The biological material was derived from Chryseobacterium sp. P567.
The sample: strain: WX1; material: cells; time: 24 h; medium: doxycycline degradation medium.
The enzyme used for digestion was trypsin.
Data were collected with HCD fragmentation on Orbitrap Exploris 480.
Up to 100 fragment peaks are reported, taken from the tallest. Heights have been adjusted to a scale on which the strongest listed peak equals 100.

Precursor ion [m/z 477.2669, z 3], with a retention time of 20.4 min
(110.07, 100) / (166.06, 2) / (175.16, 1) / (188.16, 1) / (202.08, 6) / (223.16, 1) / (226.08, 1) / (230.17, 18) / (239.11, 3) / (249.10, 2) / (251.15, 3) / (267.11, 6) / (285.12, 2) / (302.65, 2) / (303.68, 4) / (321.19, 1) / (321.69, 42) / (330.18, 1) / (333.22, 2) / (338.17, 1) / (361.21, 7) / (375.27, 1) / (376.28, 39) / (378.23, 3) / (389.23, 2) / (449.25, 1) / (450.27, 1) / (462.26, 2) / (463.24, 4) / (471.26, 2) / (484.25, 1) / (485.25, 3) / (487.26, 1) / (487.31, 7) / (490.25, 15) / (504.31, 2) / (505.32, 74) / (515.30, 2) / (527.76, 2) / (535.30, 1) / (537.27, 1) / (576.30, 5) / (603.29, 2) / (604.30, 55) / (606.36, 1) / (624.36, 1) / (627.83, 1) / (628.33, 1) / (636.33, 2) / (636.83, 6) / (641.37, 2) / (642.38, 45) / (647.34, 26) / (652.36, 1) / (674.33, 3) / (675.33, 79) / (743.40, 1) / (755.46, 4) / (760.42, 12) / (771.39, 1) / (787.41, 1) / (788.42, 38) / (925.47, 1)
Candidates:
1. (tmt)-MENALHEK(tmt) 99%
Mods: a TMT 6/10/11-plex tag on the N-terminus and a TMT 6/10/11-plex tag on K8
Molecular formula: C56[13C]8H106N14[15N]2O18S
Calculated mass: 1428.7801 Da
Error: -0.8 ppm
Share of listed intensity explained: 91%
Bonds covered: 7 of 7
Neutral mass: 1428.779 Da
Order not fixed by the main ion series: none
Assignments:
110.07,imm(H)
223.16,internal-LH-CO
230.17,intact tag
239.11,internal-HE-CO
249.10,internal-HE-H2O
251.15,internal-LH
267.11,internal-HE
321.69,y3(2+)
333.22,a1
361.21,b1
376.28,y1
378.23,y4(2+)
462.26,a2
463.24,b6(2+)
471.26,precursor-H2O(3+)
487.31,y2-H2O
490.25,b2
505.32,y2
527.76,b7(2+)
535.30,y7(2+)
576.30,a3
604.30,b3
624.36,y3-H2O
642.38,y3
647.34,a4
675.33,b4
755.46,y4
760.42,a5
771.39,b5-NH3
788.42,b5
925.47,b6